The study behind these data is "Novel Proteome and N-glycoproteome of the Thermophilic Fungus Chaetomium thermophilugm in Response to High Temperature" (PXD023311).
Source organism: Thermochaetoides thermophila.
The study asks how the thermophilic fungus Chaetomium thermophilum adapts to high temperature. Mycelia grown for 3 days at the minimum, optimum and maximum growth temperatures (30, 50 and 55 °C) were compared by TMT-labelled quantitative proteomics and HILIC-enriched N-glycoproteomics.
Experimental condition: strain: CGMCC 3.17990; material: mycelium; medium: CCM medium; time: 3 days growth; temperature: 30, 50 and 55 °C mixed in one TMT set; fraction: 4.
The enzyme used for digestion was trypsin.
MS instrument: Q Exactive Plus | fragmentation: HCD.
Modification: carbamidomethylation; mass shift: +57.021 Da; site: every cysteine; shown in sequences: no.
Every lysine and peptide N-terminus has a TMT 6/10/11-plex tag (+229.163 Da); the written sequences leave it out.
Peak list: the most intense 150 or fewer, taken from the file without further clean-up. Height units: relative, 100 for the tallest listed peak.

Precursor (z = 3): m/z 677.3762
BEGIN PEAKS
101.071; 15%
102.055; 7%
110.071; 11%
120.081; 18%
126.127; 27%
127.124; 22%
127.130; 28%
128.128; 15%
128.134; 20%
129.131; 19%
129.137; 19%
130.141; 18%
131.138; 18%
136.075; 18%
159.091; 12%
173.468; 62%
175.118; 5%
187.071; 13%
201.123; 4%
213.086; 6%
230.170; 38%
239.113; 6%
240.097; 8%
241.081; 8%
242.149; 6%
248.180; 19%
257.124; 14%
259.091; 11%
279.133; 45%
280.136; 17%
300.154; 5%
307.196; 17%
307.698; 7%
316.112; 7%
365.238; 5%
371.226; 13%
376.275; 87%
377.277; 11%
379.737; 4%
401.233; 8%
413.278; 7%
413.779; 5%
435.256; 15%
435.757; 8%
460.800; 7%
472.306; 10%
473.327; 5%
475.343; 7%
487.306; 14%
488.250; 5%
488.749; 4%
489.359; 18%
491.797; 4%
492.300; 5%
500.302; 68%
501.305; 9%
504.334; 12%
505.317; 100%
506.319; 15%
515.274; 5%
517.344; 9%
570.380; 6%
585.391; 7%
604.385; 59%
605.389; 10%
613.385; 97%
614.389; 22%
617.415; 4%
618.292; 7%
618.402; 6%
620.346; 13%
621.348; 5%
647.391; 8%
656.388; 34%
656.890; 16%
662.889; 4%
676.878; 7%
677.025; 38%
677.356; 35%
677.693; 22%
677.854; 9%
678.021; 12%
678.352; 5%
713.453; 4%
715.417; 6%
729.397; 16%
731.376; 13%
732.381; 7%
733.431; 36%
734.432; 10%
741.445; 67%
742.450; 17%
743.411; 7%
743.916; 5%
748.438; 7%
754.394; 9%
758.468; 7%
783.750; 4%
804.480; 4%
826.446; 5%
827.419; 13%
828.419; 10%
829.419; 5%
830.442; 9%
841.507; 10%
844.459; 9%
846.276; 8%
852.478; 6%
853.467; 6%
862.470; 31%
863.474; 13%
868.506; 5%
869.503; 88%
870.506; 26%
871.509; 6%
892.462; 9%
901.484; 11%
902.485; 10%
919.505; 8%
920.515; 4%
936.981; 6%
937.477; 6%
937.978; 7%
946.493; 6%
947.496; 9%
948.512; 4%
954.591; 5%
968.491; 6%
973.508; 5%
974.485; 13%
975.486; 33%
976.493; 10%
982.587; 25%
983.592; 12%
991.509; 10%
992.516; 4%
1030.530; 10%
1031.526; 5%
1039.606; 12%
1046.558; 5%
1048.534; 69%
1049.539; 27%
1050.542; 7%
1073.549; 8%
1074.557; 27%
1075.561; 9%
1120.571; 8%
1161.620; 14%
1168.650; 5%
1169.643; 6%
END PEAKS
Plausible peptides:
1) GNVIQQIGEEEVEK (99%)
Modified residues: only the fixed ones
Chemical formula: C82[13C]8H150N20[15N]2O30
Precursor error: -1.5 ppm
Explained intensity: 59%
Cleavages seen: 12 of 13
Protein match: Aspartic-type endopeptidase-like protein (CTHT_0015070, G0S1W5)
Identified fragments:
101.071,Imm-Q
102.055,Imm-E
126.127,reporter
127.124,reporter
127.130,reporter
128.128,reporter
128.134,reporter
129.131,reporter
129.137,reporter
130.141,reporter
131.138,reporter
187.071,int(GE)
230.170,intact tag
241.081,int(EE-H2O)
242.149,int(IQ)
257.124,int(QQ)
259.091,int(EE)
300.154,int(IGE)
316.112,int(GEE)
376.275,y1
377.277,y1 isotope
401.233,b2
472.306,a3
487.306,y2-H2O
500.302,b3
501.305,b3 isotope
505.317,y2
506.319,y2 isotope
585.391,a4
604.385,y3
605.389,y3 isotope
613.385,b4
614.389,b4 isotope
713.453,a5
715.417,y4-H2O
733.431,y4
734.432,y4 isotope
741.445,b5
742.450,b5 isotope
841.507,a6
844.459,y5-H2O
852.478,b6-NH3
862.470,y5
863.474,y5 isotope
869.503,b6
870.506,b6 isotope
871.509,b6 2nd isotope
954.591,a7
973.508,y6-H2O
974.485,y6-NH3
982.587,b7
983.592,b7 isotope
991.509,y6
992.516,y6 isotope
1030.530,y7-H2O
1031.526,y7-H2O isotope
1039.606,b8
1048.534,y7
1049.539,y7 isotope
1050.542,y7 2nd isotope
1161.620,y8
1168.650,b9